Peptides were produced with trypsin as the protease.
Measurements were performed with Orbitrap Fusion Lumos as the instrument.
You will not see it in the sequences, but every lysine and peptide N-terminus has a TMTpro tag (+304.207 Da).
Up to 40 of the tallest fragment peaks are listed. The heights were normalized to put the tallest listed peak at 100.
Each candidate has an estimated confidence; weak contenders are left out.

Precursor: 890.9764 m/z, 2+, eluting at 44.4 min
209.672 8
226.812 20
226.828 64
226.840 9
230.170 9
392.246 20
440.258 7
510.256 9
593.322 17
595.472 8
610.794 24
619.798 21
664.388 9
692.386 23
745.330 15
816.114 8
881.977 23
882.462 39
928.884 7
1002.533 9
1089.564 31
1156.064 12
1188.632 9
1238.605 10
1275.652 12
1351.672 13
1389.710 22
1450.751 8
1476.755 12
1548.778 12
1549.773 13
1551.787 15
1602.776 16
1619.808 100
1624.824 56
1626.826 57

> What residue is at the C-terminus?
Arginine, i.e. R.

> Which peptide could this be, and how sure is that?
SNSVSNSGNSLVVGR
P(correct): 99%
Alternative assignments: none

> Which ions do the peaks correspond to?
1002.533	y10
1089.564	y11 +S
1188.632	y12 +V
1389.710	y14 +NS
392.246	b1 +S
593.322	b3 +NS
692.386	b4 +V
1238.605	b10
1351.672	b11 +L
1450.751	b12 +V
881.977	p-H2O++
882.462	p-NH3++

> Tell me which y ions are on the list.
y10, y11, y12 and y14.

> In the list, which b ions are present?
b1, b3, b4, b10, b11 and b12.

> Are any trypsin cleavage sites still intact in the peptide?
It has none.

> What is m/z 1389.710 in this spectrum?
The signal at m/z 1389.710 corresponds to y14, namely the last 14 residues (NSVSNSGNSLVVGR), charge 1+.